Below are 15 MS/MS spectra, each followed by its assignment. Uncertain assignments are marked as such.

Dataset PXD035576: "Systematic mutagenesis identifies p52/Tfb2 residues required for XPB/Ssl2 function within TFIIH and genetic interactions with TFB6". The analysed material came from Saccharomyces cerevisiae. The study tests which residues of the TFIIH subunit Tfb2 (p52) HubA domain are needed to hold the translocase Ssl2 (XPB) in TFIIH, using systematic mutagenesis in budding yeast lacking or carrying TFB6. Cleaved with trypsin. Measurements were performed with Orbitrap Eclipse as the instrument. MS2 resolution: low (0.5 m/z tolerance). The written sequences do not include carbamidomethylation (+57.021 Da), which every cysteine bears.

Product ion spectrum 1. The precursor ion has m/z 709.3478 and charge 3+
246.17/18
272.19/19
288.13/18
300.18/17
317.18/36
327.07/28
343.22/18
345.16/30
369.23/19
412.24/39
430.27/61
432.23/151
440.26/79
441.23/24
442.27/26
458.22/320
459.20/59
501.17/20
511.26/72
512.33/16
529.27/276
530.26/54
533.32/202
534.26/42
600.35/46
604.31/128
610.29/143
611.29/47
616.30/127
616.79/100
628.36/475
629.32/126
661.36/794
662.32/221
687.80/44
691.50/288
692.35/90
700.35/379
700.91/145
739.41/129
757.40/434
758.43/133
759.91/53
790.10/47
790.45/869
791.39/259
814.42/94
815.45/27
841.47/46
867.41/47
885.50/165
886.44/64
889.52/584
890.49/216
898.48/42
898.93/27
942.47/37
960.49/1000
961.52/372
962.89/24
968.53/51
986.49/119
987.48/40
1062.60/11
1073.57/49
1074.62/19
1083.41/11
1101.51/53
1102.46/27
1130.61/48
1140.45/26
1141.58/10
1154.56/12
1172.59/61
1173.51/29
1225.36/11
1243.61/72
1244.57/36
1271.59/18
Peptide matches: unknown

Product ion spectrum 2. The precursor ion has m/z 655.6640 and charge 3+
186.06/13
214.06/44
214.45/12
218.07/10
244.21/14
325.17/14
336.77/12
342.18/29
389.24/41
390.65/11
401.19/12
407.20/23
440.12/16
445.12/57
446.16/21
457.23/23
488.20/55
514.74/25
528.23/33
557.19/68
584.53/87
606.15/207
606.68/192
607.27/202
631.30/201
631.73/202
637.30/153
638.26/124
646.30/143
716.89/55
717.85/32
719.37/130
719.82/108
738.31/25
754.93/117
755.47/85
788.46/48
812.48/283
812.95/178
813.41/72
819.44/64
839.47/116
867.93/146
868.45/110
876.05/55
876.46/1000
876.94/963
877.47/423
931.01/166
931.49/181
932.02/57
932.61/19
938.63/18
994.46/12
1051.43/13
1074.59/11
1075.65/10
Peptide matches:
* NVQDAIADAEQRGEHALK, strong, 90%
Modifications: none | Monoisotopic mass: 1963.9712 Da
Fragment annotation: [(719.37, "y13++"), (754.93, "y14++"), (812.48, "y15++"), (876.46, "y16++"), (214.06, "b2"), (342.18, "b3"), (457.23, "b4"), (528.23, "b5"), (637.30, "y6-NH3")]

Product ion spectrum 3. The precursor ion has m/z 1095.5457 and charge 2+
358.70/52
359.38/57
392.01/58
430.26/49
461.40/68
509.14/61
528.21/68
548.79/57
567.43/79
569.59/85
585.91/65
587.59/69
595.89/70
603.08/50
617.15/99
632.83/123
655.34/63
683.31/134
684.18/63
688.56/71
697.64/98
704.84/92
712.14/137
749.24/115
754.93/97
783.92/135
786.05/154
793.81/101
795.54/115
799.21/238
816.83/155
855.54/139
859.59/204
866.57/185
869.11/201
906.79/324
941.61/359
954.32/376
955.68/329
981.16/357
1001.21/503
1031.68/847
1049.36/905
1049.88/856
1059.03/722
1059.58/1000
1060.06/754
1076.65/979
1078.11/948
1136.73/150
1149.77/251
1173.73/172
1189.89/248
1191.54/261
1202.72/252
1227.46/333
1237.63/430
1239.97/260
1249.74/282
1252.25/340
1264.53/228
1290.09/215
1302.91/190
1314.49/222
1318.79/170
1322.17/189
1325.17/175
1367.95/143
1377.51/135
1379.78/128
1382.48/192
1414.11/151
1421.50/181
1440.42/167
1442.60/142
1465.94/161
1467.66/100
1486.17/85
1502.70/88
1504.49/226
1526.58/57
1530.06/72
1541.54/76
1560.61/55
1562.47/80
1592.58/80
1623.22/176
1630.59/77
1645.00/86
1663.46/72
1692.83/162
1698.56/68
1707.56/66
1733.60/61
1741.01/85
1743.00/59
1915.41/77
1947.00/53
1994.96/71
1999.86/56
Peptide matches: no confident match

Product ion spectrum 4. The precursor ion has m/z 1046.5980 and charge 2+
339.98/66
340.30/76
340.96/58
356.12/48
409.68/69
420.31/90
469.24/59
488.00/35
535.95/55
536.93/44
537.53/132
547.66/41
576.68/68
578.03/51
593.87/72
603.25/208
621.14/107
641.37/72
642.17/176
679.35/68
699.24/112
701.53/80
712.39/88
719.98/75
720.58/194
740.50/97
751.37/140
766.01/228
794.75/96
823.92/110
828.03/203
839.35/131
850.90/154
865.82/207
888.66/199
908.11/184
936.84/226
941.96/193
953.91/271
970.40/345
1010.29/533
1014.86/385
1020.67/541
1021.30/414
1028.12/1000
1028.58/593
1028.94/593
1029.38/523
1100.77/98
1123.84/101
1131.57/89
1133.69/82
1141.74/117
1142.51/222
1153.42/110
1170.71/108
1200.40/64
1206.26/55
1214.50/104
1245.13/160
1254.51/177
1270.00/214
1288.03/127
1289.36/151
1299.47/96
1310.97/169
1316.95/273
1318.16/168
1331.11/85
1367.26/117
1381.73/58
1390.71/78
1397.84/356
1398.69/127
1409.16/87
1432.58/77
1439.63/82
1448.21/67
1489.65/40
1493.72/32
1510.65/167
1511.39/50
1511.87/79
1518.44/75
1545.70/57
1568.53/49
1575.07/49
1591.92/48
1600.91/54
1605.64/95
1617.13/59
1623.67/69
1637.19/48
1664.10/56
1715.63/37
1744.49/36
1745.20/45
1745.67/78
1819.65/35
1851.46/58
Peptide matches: unassigned

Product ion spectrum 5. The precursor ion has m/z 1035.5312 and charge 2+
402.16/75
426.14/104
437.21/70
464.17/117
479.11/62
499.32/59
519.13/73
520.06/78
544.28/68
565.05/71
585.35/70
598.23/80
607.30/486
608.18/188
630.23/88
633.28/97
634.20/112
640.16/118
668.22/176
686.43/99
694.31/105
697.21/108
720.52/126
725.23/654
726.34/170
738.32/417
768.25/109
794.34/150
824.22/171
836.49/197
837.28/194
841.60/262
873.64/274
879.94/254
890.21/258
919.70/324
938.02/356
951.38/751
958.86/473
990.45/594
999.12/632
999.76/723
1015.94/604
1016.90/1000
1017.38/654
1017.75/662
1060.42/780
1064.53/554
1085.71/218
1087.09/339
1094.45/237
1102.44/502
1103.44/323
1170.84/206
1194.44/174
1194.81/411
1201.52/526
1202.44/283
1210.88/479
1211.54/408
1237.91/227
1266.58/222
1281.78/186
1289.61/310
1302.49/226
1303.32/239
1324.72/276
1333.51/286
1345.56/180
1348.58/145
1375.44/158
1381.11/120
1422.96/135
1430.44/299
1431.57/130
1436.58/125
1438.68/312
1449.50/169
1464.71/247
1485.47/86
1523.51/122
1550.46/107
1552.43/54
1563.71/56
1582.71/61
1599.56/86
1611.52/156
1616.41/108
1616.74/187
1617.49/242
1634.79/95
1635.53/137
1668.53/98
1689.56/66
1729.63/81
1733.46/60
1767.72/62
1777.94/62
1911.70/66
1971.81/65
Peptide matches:
* IGLGIWQTVFMVGFGDMAK, strong, 90%
Modifications: none | Monoisotopic mass: 2069.0478 Da
Fragment annotation: [(464.17, "y4"), (668.22, "y6"), (725.23, "y7"), (824.22, "y8"), (1102.44, "y10"), (1201.52, "y11"), (1302.49, "y12"), (1430.44, "y13"), (1616.74, "y14"), (1729.63, "y15"), (640.16, "b6"), (768.25, "b7"), (1345.56, "b12"), (437.21, "b5-NH3"), (426.14, "a5"), (726.34, "y7 M+1"), (1103.44, "y10 M+1"), (1202.44, "y11 M+1"), (1431.57, "y13 M+1")]

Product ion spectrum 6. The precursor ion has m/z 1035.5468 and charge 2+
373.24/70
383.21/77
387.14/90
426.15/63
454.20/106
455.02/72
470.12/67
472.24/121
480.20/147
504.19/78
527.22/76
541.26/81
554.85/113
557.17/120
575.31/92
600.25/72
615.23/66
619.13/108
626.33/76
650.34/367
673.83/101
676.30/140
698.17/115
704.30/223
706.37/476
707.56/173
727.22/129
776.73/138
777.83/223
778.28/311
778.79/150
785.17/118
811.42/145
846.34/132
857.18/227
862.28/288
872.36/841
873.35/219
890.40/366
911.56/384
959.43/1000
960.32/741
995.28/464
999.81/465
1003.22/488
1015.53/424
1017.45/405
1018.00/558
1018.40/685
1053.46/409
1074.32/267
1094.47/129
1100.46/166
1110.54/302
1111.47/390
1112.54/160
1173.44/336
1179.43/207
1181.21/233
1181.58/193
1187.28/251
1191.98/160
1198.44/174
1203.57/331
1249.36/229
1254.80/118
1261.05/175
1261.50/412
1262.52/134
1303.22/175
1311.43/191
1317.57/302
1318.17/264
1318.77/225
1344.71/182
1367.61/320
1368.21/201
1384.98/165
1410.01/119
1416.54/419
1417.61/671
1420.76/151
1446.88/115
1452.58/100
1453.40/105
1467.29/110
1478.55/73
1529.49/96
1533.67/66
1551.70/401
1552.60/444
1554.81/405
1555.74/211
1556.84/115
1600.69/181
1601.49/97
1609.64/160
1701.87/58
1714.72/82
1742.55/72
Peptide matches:
* VSGIIAINEDVSPAELTWR, very strong, 99%
Modifications: none | Monoisotopic mass: 2069.0793 Da
Fragment annotation: [(575.31, "y4"), (704.30, "y5"), (872.36, "y7"), (959.43, "y8"), (1173.44, "y10"), (1416.54, "y12"), (1600.69, "y14"), (470.12, "b5"), (541.26, "b6"), (1111.47, "b11"), (1198.44, "b12"), (557.17, "y4-H2O"), (1094.47, "b11-NH3"), (1181.58, "b12-NH3"), (1478.55, "b15-NH3"), (626.33, "a7"), (873.35, "y7 M+1"), (960.32, "y8 M+1"), (1112.54, "b11 M+1"), (1601.49, "y14 M+1")]

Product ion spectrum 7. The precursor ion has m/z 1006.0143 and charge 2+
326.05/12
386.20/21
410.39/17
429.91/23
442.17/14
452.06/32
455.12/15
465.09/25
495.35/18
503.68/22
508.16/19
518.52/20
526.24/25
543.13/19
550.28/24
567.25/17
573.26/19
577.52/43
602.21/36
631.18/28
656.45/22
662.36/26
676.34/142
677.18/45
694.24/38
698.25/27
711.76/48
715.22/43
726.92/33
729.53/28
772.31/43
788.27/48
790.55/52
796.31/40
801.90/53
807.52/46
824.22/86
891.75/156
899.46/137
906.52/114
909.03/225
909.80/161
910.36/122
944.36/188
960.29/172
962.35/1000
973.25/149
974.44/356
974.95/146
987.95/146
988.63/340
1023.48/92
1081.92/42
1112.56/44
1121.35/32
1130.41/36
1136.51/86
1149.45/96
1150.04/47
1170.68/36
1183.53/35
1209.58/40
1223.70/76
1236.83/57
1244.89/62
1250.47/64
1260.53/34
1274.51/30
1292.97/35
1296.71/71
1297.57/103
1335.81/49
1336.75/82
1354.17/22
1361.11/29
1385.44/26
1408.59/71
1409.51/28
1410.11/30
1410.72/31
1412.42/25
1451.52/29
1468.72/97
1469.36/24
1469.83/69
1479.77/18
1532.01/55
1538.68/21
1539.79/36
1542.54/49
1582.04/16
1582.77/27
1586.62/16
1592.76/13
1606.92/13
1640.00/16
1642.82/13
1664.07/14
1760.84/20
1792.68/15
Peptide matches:
* SLTQLGQFISLM(ox)PVMDSK, strong, 85%
Modifications: oxidation on M12 | Monoisotopic mass: 2010.0166 Da
Fragment annotation: [(676.34, "y6"), (1023.48, "y9"), (1136.51, "y10"), (1468.72, "y13"), (962.35, "y17++"), (988.63, "b9"), (1335.81, "b12"), (526.24, "b5-NH3"), (1170.68, "b11-H2O"), (1760.84, "b16-NH3"), (677.18, "y6 M+1")]

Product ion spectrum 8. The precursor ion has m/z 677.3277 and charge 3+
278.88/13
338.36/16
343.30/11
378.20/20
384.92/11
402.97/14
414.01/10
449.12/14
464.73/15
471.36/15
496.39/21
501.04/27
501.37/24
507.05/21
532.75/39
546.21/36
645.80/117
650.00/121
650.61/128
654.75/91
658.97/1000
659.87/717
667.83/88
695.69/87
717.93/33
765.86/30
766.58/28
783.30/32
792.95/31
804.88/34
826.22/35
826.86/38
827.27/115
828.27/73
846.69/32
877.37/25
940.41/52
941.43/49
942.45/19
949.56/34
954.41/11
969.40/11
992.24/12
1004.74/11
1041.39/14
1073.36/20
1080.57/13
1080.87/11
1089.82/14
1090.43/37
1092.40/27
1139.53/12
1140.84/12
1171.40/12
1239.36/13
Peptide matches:
* DYVEGLQWVLYYYYR, very strong, 99%
Modifications: none | Monoisotopic mass: 2028.9622 Da
Fragment annotation: [(501.04, "y3"), (827.27, "y5"), (940.41, "y6"), (826.86, "y12++"), (507.05, "b4"), (496.39, "b8++"), (1090.43, "b9"), (846.69, "b13++"), (828.27, "y5 M+1")]

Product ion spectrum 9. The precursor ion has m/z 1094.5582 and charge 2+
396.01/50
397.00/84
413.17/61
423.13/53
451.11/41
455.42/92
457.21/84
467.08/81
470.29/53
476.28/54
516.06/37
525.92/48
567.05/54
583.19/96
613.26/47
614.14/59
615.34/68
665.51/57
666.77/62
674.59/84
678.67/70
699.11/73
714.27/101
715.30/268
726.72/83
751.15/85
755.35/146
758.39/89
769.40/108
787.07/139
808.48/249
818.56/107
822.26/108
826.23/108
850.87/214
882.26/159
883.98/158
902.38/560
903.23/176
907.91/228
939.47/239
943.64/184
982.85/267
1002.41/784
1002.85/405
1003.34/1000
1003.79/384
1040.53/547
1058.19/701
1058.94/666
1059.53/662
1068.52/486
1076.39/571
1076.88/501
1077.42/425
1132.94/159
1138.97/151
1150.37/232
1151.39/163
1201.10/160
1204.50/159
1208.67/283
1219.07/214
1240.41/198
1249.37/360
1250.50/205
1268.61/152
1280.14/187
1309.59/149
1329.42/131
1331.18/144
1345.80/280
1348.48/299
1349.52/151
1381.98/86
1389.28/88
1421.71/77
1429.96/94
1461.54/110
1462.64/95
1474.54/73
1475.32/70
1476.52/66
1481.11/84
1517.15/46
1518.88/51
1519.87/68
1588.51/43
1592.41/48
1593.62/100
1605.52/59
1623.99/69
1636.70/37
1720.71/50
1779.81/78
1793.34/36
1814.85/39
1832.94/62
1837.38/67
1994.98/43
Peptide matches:
* LAPGGSLMLVVFTGMMNFFR, very strong, 99%
Modifications: none | Monoisotopic mass: 2187.1043 Da
Fragment annotation: [(583.19, "y4"), (714.27, "y5"), (902.38, "y7"), (1003.34, "y8"), (1150.37, "y9"), (1249.37, "y10"), (1348.48, "y11"), (1461.54, "y12"), (1002.41, "y18++"), (396.01, "b5"), (939.47, "b10"), (1474.54, "b15"), (451.11, "y3-H2O"), (1832.94, "y16-NH3"), (822.26, "b9-H2O"), (1268.61, "b13-H2O"), (699.11, "a8"), (903.23, "y7 M+1"), (1151.39, "y9 M+1"), (1250.50, "y10 M+1"), (1349.52, "y11 M+1"), (1462.64, "y12 M+1")]

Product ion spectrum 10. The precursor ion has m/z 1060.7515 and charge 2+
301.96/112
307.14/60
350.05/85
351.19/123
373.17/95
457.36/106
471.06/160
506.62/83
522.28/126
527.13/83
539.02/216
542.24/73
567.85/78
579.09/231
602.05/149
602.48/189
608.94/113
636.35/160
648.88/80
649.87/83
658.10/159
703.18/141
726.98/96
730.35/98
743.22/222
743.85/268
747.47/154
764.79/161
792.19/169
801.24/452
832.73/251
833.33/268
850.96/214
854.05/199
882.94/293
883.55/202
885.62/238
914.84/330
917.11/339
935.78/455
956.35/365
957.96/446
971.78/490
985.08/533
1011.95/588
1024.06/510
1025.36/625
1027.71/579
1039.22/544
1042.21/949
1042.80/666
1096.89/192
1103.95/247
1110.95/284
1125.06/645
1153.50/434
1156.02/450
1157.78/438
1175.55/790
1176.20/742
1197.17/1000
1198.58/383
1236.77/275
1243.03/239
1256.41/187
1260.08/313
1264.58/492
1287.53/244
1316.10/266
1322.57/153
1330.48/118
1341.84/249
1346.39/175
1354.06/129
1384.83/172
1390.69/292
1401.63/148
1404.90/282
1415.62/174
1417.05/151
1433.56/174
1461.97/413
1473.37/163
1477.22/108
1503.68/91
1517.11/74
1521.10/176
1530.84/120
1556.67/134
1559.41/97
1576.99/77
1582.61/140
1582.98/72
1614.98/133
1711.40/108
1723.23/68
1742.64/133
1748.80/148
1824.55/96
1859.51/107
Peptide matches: no confident match

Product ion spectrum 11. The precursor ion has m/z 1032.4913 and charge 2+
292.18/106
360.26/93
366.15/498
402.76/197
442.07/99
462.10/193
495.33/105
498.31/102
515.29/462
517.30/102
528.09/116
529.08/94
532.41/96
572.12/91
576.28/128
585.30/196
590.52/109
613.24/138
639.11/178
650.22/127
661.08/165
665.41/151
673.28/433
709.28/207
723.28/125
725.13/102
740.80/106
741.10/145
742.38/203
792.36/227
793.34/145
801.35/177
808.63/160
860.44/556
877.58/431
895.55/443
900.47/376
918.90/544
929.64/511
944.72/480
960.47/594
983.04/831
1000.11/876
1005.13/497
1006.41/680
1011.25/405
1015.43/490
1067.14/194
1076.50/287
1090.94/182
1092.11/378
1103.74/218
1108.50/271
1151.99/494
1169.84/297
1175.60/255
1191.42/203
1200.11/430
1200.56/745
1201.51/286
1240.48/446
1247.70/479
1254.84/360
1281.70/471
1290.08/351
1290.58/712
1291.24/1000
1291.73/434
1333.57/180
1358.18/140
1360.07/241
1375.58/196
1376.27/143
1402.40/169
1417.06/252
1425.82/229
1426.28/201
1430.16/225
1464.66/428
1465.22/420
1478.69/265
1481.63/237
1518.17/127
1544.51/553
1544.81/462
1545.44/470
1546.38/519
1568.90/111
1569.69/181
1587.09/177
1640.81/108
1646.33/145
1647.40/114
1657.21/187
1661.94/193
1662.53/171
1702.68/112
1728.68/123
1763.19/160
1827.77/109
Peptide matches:
* SITEITVEDPNEAFDDLR, very weak, 35%
Fragment annotation: [(665.41, "y5"), (1076.50, "y9"), (1191.42, "y10"), (661.08, "y11++"), (1661.94, "b15")]

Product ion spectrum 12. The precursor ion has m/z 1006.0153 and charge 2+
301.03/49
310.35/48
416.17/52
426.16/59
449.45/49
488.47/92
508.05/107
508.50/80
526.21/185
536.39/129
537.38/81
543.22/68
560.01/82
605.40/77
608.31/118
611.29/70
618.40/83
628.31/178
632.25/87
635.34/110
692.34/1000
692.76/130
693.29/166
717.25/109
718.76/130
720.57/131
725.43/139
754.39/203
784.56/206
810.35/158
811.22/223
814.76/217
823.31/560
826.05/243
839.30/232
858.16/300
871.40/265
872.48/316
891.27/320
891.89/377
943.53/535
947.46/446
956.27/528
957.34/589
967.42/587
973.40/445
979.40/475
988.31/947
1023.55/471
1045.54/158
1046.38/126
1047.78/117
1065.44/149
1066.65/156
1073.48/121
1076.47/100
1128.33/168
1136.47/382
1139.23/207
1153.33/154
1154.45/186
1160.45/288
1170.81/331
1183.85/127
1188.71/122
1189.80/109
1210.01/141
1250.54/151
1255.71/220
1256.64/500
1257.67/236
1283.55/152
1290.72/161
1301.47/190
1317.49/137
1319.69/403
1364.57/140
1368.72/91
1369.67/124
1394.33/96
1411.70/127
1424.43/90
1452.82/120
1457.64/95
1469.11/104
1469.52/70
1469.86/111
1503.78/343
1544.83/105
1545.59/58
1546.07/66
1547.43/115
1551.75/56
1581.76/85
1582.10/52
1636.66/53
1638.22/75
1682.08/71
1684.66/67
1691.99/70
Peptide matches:
* SLTQLGQFISLMPVM(ox)DSK, strong, 90%
Modifications: oxidation on M15 | Monoisotopic mass: 2010.0166 Da
Fragment annotation: [(692.34, "y6"), (823.31, "y7"), (1023.55, "y9"), (1136.47, "y10"), (1283.55, "y11"), (1411.70, "y12"), (1581.76, "y14"), (543.22, "b5"), (988.31, "b9"), (1188.71, "b11"), (1319.69, "b12"), (1691.99, "y15-H2O"), (526.21, "b5-NH3"), (1189.80, "b11 M+1")]

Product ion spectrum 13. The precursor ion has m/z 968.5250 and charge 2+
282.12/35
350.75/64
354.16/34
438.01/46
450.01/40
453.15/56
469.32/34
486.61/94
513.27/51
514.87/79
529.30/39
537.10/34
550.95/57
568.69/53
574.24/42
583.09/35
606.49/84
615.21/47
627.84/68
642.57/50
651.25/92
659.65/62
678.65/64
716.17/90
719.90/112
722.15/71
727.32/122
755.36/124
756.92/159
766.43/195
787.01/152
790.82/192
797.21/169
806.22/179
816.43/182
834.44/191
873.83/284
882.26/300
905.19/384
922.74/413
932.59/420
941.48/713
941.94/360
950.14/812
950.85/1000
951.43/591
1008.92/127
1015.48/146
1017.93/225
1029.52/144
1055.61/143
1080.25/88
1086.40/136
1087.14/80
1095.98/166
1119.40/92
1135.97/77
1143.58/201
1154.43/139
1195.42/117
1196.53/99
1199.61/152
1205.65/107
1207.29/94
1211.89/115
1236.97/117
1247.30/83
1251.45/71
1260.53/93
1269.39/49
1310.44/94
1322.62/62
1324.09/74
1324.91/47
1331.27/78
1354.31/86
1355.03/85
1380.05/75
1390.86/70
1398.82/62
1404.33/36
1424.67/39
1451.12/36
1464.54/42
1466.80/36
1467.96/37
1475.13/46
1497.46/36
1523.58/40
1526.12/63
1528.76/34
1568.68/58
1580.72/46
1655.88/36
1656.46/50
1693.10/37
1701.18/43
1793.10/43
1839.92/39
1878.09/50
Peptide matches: no peptide assigned

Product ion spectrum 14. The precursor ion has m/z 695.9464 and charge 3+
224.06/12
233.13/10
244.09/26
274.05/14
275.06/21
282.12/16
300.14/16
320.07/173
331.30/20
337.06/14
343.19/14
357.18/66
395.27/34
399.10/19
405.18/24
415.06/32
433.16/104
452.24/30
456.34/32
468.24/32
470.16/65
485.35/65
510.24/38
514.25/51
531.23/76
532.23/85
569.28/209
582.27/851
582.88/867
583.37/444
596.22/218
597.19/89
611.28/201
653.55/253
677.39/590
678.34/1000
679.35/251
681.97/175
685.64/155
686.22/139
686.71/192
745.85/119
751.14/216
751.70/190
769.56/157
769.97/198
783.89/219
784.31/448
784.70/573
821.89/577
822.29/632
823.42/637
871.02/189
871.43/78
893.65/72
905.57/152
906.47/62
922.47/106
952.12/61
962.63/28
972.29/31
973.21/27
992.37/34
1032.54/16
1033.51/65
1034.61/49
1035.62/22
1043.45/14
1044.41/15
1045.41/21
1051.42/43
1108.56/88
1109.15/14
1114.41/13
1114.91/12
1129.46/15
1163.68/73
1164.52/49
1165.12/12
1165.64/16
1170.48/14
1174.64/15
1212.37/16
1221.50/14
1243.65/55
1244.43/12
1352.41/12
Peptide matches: unknown

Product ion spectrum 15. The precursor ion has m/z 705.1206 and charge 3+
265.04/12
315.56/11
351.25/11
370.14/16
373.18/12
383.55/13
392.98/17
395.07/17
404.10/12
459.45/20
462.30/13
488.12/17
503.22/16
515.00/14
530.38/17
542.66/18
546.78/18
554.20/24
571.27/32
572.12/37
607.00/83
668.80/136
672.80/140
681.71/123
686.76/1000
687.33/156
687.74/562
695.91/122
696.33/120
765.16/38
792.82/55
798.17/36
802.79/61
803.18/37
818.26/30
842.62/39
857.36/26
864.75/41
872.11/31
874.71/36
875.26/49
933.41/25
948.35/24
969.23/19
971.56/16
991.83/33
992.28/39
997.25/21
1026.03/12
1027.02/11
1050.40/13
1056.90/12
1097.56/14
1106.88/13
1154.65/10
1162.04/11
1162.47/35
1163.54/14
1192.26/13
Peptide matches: no confident match